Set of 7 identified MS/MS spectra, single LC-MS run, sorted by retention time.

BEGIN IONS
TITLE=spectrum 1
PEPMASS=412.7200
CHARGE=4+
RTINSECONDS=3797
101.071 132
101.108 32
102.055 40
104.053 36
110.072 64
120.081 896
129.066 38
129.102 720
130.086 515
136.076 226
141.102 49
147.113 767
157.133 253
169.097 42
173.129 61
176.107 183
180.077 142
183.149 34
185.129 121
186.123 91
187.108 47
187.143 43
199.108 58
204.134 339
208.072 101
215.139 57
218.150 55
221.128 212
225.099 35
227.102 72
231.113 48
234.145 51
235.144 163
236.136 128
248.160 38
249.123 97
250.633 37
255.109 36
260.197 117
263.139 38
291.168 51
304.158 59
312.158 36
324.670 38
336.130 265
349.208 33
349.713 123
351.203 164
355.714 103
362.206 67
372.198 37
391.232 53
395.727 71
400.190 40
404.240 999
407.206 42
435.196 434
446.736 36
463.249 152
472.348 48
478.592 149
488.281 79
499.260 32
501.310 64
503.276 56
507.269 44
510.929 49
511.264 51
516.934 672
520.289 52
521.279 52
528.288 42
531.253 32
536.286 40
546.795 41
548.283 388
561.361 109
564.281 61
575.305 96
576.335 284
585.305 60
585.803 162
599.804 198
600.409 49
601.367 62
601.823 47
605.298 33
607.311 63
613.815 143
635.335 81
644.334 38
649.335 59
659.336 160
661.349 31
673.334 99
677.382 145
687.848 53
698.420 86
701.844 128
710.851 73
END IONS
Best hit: VDRGAGSIREAGGAFGK
ID confidence: very high, 99%
Peak identities: 101.108 -> imm(K) | 102.055 -> imm(E) | 120.081 -> imm(F) | 129.102 -> y1-H2O | 130.086 -> y1-NH3 | 147.113 -> y1 | 176.107 -> y3++ | 186.123 -> y2-H2O | 187.108 -> a2 | 204.134 -> y2 | 351.203 -> y3 | 446.736 -> y9++ | 478.592 -> y15+++ | 499.260 -> b5 | 503.276 -> y10++ | 516.934 -> y16+++ | 521.279 -> b10++ | 536.286 -> y6 | 546.795 -> y11++ | 548.283 -> b11-NH3++ | 575.305 -> y12++ | 585.305 -> b12++ | 601.823 -> y13-H2O++ | 605.298 -> b13-NH3++ | 613.815 -> b13++ | 649.335 -> b14++

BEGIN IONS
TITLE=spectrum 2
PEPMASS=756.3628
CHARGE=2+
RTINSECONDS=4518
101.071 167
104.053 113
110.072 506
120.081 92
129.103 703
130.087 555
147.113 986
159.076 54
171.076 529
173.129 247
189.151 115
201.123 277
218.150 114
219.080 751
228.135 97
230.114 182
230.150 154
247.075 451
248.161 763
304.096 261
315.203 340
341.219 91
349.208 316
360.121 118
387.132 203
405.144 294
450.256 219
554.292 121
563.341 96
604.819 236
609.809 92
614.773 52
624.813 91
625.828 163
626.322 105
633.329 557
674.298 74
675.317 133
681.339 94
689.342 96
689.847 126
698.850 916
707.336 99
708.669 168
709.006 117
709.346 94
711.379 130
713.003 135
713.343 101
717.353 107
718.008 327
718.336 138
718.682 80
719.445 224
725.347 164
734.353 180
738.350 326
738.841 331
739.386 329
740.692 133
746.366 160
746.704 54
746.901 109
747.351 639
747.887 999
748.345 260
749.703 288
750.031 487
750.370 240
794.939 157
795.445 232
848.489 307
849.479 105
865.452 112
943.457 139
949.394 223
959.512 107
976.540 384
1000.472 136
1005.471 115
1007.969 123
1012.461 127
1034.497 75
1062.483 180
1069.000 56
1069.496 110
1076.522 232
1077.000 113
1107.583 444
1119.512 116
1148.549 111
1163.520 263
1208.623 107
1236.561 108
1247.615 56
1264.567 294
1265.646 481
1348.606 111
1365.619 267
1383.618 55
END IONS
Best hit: DMGTMQERITTTK
ID confidence: very high, 99%
Peak identities: 101.071 -> imm(Q) | 104.053 -> imm(M) | 129.103 -> y1-H2O | 130.087 -> y1-NH3 | 147.113 -> y1 | 159.076 -> internal-GT | 219.080 -> a2 | 230.150 -> y2-H2O | 247.075 -> b2 | 248.161 -> y2 | 304.096 -> b3 | 349.208 -> y3 | 387.132 -> b4-H2O | 405.144 -> b4 | 450.256 -> y4 | 554.292 -> y9++ | 563.341 -> y5 | 604.819 -> y10++ | 624.813 -> y11-NH3++ | 633.329 -> y11++ | 689.847 -> y12-H2O++ | 698.850 -> y12++ | 719.445 -> y6 | 747.351 -> precursor-H2O++ | 848.489 -> y7 | 949.394 -> b8 | 959.512 -> y8-NH3 | 976.540 -> y8 | 1107.583 -> y9 | 1163.520 -> b10 | 1208.623 -> y10 | 1264.567 -> b11 | 1265.646 -> y11 | 1365.619 -> b12

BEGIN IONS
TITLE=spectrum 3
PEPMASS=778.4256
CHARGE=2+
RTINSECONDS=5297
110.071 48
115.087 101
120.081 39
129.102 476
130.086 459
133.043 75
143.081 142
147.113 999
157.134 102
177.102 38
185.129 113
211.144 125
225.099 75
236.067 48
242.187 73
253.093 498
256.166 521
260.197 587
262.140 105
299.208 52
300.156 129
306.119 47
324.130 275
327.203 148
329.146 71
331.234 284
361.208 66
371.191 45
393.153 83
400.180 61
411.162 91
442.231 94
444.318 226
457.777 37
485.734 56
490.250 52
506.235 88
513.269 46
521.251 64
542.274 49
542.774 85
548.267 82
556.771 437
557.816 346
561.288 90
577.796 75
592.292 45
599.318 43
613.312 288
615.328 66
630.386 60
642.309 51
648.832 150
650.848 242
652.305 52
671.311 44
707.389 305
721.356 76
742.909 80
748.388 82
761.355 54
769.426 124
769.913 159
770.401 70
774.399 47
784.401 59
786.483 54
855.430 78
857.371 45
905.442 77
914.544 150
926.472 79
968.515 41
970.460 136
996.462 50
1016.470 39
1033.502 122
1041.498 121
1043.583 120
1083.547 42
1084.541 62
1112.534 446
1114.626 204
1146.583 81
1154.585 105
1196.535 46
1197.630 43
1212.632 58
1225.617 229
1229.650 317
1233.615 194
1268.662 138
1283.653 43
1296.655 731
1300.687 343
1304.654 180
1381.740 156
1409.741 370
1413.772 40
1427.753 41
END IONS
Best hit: AAIADAEQRGELAIK
ID confidence: very high, 99%
Peak identities: 115.087 -> a2 | 129.102 -> y1-H2O | 130.086 -> y1-NH3 | 143.081 -> b2 | 147.113 -> y1 | 157.134 -> internal-AI-CO | 185.129 -> internal-AI | 242.187 -> y2-H2O | 256.166 -> b3 | 260.197 -> y2 | 299.208 -> a4 | 300.156 -> internal-IAD | 327.203 -> b4 | 329.146 -> internal-AEQ | 331.234 -> y3 | 371.191 -> internal-AIAD | 442.231 -> b5 | 444.318 -> y4 | 457.777 -> y8++ | 513.269 -> b6 | 556.771 -> b11++ | 557.816 -> y10++ | 613.312 -> b12++ | 615.328 -> y11++ | 630.386 -> y6 | 642.309 -> b7 | 648.832 -> b13++ | 650.848 -> y12++ | 707.389 -> y13++ | 742.909 -> y14++ | 769.426 -> precursor-H2O++ | 769.913 -> precursor-NH3++ | 786.483 -> y7 | 914.544 -> y8 | 926.472 -> b9 | 1043.583 -> y9 | 1084.541 -> a11 | 1112.534 -> b11 | 1114.626 -> y10 | 1197.630 -> a12 | 1212.632 -> y11-NH3 | 1225.617 -> b12 | 1229.650 -> y11 | 1268.662 -> a13 | 1283.653 -> y12-NH3 | 1296.655 -> b13 | 1300.687 -> y12 | 1381.740 -> a14 | 1409.741 -> b14 | 1413.772 -> y13

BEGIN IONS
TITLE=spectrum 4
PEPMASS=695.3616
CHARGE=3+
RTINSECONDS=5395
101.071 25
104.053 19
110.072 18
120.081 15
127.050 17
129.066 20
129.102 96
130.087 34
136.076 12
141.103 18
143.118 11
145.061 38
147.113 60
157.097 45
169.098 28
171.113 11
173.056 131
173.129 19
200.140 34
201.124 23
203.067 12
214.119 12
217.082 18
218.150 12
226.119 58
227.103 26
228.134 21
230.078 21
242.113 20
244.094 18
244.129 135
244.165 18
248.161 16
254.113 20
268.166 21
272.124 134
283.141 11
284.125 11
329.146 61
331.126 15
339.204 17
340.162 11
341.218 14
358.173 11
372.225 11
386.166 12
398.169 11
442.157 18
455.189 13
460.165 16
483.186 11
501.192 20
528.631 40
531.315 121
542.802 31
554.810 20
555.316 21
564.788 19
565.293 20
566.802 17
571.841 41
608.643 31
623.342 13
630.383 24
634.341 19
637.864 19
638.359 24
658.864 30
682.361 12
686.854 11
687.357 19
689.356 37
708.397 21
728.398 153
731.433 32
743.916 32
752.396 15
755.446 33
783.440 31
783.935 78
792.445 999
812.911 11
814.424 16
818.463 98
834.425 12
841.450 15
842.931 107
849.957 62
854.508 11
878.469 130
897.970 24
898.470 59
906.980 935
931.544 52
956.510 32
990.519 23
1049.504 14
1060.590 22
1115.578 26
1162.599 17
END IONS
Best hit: DGVGGDPAVALPHRRFEYK
ID confidence: very high, 99%
Peak identities: 110.072 -> imm(H) | 120.081 -> imm(F) | 129.102 -> y1-H2O | 130.087 -> y1-NH3 | 136.076 -> imm(Y) | 141.103 -> internal-PA-CO | 143.118 -> internal-AV-CO | 145.061 -> a2 | 147.113 -> y1 | 157.097 -> internal-GV | 169.098 -> internal-PA | 171.113 -> internal-AV | 173.056 -> b2 | 214.119 -> internal-GVG | 230.078 -> internal-GGD | 244.129 -> a3 | 254.113 -> b3-H2O | 268.166 -> internal-PAV | 272.124 -> b3 | 284.125 -> internal-DPA | 329.146 -> b4 | 339.204 -> internal-PAVA | 358.173 -> a5 | 386.166 -> b5 | 483.186 -> b6-H2O | 501.192 -> b6 | 566.802 -> y8++ | 623.342 -> y9++ | 658.864 -> y10++ | 689.356 -> precursor-H2O+++ | 708.397 -> y11++ | 743.916 -> y12++ | 783.440 -> y13-H2O++ | 783.935 -> y13-NH3++ | 792.445 -> y13++ | 814.424 -> b16-H2O++ | 841.450 -> y14-NH3++ | 849.957 -> y14++ | 878.469 -> y15++ | 897.970 -> y16-H2O++ | 898.470 -> y16-NH3++ | 906.980 -> y16++ | 956.510 -> y17++ | 1115.578 -> y8-NH3

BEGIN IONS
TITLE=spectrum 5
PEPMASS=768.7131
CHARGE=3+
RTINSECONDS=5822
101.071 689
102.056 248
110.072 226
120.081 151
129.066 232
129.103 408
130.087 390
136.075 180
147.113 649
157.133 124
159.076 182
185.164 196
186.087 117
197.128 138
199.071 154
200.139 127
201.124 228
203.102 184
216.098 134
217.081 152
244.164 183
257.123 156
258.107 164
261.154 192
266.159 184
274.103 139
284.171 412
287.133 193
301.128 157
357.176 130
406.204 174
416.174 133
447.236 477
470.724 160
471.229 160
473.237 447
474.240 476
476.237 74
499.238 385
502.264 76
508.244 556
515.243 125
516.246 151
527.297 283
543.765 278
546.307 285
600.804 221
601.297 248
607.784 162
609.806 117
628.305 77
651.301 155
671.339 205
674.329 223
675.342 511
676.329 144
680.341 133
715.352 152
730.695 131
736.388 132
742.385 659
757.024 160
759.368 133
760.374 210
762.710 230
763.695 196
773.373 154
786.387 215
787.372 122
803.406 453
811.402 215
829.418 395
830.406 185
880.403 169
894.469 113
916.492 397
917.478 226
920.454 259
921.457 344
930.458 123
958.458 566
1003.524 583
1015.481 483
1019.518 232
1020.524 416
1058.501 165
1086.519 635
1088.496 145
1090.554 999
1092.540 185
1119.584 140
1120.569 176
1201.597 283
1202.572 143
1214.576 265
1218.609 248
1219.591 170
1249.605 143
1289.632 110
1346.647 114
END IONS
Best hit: DARAIGSASEGAQSSLQEVYHK
ID confidence: very high, 99%
Peak identities: 101.071 -> imm(Q) | 102.056 -> imm(E) | 110.072 -> imm(H) | 129.066 -> internal-GA | 129.103 -> y1-H2O | 130.087 -> y1-NH3 | 136.075 -> imm(Y) | 147.113 -> y1 | 159.076 -> a2 | 199.071 -> internal-SE-H2O | 201.124 -> internal-SL | 216.098 -> internal-QS | 217.081 -> internal-SE | 257.123 -> internal-GAQ | 258.107 -> internal-QE | 266.159 -> y2-H2O | 274.103 -> internal-SEG | 284.171 -> y2 | 287.133 -> internal-AQS | 301.128 -> internal-YH | 357.176 -> internal-QEV | 406.204 -> b9-H2O++ | 447.236 -> y3 | 470.724 -> b10-H2O++ | 471.229 -> b10-H2O++ isotope | 499.238 -> b11-H2O++ | 502.264 -> y8++ | 508.244 -> b11++ | 527.297 -> b5 | 543.765 -> b12++ | 546.307 -> y4 | 600.804 -> y10-H2O++ | 601.297 -> y10-NH3++ | 607.784 -> b13++ | 609.806 -> y10++ | 651.301 -> b14++ | 671.339 -> b7 | 675.342 -> y5 | 742.385 -> b8 | 762.710 -> precursor-H2O+++ | 773.373 -> y14-NH3++ | 786.387 -> y6-NH3 | 803.406 -> y6 | 811.402 -> b9-H2O | 829.418 -> b9 | 916.492 -> y7 | 920.454 -> b19-H2O++ | 930.458 -> a10 | 958.458 -> b10 | 1003.524 -> y8 | 1015.481 -> b11 | 1086.519 -> b12 | 1090.554 -> y9 | 1201.597 -> y10-NH3 | 1214.576 -> b13 | 1218.609 -> y10 | 1289.632 -> y11

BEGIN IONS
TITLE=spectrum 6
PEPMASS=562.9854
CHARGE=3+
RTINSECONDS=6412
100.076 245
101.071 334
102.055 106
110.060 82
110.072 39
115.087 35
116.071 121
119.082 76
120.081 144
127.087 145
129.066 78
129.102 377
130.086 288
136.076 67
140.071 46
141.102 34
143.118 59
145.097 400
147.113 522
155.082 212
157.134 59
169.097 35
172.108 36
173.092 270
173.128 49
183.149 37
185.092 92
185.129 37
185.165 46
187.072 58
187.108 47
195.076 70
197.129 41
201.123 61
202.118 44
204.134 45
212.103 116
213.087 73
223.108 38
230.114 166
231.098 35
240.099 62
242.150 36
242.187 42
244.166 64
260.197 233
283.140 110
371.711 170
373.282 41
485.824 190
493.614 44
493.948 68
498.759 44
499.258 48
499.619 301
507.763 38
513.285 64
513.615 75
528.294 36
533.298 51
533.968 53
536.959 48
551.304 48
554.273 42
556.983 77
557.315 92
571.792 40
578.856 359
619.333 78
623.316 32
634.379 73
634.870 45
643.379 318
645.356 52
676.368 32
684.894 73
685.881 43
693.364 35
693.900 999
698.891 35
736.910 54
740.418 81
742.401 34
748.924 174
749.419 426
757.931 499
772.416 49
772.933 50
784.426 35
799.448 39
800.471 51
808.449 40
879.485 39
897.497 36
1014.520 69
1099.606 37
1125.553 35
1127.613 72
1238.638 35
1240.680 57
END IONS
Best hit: ATQTEGELRVTQILK
ID confidence: very high, 99%
Peak identities: 101.071 -> imm(Q) | 102.055 -> imm(E) | 129.102 -> y1-H2O | 130.086 -> y1-NH3 | 145.097 -> a2 | 147.113 -> y1 | 155.082 -> b2-H2O | 173.092 -> b2 | 173.128 -> internal-VT-CO | 187.072 -> internal-EG | 201.123 -> internal-VT | 202.118 -> internal-TQ-CO | 212.103 -> internal-TQ-H2O | 213.087 -> internal-TE-H2O | 230.114 -> internal-TQ | 231.098 -> internal-TE | 242.150 -> internal-QI | 242.187 -> y2-H2O | 260.197 -> y2 | 283.140 -> b3-H2O | 373.282 -> y3 | 485.824 -> y8++ | 556.983 -> precursor-H2O+++ | 557.315 -> precursor-NH3+++ | 578.856 -> y10++ | 634.870 -> y11-NH3++ | 643.379 -> y11++ | 684.894 -> y12-H2O++ | 693.900 -> y12++ | 748.924 -> y13-H2O++ | 749.419 -> y13-NH3++ | 757.931 -> y13++ | 799.448 -> y14-H2O++ | 808.449 -> y14++

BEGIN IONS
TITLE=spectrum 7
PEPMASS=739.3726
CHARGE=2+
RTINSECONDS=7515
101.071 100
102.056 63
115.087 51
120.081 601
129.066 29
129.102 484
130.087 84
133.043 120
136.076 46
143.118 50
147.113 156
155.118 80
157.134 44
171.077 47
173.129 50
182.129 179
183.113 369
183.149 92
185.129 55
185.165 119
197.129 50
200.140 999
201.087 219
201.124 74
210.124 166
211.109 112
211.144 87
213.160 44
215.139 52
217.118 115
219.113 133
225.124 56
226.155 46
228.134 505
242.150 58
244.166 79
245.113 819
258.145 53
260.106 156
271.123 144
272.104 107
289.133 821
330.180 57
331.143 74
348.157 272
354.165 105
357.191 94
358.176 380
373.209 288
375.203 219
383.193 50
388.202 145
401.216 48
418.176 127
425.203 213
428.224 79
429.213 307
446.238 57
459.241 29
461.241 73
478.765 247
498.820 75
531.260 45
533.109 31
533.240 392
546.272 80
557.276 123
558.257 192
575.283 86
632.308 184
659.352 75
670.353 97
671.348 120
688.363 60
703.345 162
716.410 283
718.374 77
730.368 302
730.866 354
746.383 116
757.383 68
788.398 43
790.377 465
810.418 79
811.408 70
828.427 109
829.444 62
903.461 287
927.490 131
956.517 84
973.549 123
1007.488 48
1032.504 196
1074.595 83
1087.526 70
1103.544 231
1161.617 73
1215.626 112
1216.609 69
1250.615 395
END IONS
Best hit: QVFAELSAVC[Carbamidomethyl]KPE
ID confidence: very high, 99%
Peak identities: 101.071 -> a1 | 102.056 -> imm(E) | 120.081 -> imm(F) | 133.043 -> imm(C(cam)) | 173.129 -> internal-LS-CO | 183.113 -> internal-LS-H2O | 200.140 -> a2 | 201.087 -> internal-AE | 201.124 -> internal-LS | 210.124 -> b2-H2O | 211.109 -> b2-NH3 | 219.113 -> internal-FA | 226.155 -> internal-KP | 228.134 -> b2 | 245.113 -> y2 | 258.145 -> internal-SAV | 260.106 -> internal-VC[Carbamidomethyl] | 289.133 -> internal-C[Carbamidomethyl]K | 331.143 -> internal-AVC[Carbamidomethyl] | 348.157 -> internal-FAE | 357.191 -> b3-H2O | 358.176 -> b3-NH3 | 373.209 -> y3 | 375.203 -> b3 | 388.202 -> internal-VC[Carbamidomethyl]K | 418.176 -> internal-SAVC[Carbamidomethyl] | 429.213 -> b4-NH3 | 446.238 -> b4 | 459.241 -> internal-AVC[Carbamidomethyl]K | 461.241 -> internal-FAEL | 533.240 -> y4 | 557.276 -> b5-H2O | 558.257 -> b5-NH3 | 575.283 -> b5 | 632.308 -> y5 | 670.353 -> b6-H2O | 688.363 -> b6 | 703.345 -> y6 | 730.368 -> precursor-H2O++ | 730.866 -> precursor-NH3++ | 757.383 -> b7-H2O | 790.377 -> y7 | 828.427 -> b8-H2O | 903.461 -> y8 | 927.490 -> b9-H2O | 1032.504 -> y9 | 1087.526 -> b10-H2O | 1103.544 -> y10 | 1215.626 -> b11-H2O | 1216.609 -> b11-NH3 | 1250.615 -> y11

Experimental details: Organism: Homo sapiens. Sample conditions: method: Q Exactive, LC-MS/MS. Peptides were fragmented with HCD.